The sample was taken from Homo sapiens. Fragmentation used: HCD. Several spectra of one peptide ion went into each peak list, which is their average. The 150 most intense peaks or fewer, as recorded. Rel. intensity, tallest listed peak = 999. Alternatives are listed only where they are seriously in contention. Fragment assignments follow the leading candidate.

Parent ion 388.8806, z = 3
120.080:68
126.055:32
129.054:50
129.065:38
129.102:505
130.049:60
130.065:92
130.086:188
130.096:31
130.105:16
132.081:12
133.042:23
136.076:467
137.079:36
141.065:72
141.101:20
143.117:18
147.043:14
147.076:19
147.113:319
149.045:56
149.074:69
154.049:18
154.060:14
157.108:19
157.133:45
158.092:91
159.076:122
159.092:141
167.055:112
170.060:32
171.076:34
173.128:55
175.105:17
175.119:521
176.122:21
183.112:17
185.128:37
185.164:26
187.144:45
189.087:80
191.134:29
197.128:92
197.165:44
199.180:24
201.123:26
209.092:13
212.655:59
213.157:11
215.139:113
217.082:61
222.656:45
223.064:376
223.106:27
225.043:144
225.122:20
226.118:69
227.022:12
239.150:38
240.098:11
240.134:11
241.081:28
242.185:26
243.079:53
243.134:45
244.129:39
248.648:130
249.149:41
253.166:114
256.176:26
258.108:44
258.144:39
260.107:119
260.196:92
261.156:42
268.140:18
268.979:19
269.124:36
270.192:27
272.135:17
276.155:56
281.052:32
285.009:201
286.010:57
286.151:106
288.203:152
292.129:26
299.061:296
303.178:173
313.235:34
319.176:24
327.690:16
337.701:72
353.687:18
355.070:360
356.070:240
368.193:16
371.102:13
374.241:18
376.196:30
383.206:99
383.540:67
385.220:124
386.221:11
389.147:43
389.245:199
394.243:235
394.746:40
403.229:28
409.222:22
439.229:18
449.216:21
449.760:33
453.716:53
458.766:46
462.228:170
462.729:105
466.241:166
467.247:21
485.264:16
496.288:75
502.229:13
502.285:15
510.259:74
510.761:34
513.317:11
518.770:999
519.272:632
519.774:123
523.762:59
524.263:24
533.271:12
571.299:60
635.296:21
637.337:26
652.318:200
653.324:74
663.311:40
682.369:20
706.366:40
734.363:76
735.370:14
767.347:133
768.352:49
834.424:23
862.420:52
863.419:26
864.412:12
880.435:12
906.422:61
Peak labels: 136.076 (imm(Y)), 137.079 (imm(Y) 13C), 157.108 (y1-H2O), 158.092 (y1-NH3), 159.092 (imm(W)), 175.119 (y1), 176.122 (y1 13C), 191.134 (b3-NH3 2+), 242.185 (b2), 248.648 (b4-NH3 2+), 249.149 (b4-NH3 2+ 13C), 286.151 (y2-NH3), 303.178 (y2), 383.206 (prec-NH3 3+), 383.540 (prec-NH3 3+ 13C), 385.220 (internal IRD), 386.221 (internal IRD 13C), 449.216 (y3-NH3), 453.716 (y6-NH3 2+), 462.228 (y6 2+), 462.729 (y6 2+ 13C), 466.241 (y3), 467.247 (y3 13C), 496.288 (b4-NH3), 510.259 (y7-NH3 2+), 510.761 (y7-NH3 2+ 13C), 513.317 (b4), 518.770 (y7 2+), 519.272 (y7 2+ 13C), 519.774 (y7 2+ 13C2), 571.299 (internal IRDW), 635.296 (y4-NH3), 652.318 (y4), 653.324 (y4 13C), 682.369 (b5-NH3), 767.347 (y5), 768.352 (y5 13C), 906.422 (y6-NH3)
Sequence: KIRDWYQR
Confidence in the match: firm, 99%
Molecular formula: C53H81N17O13 | Monoisotopic mass: 1163.6200 Da | Intensity explained: 42% | Stretches of unproven order: none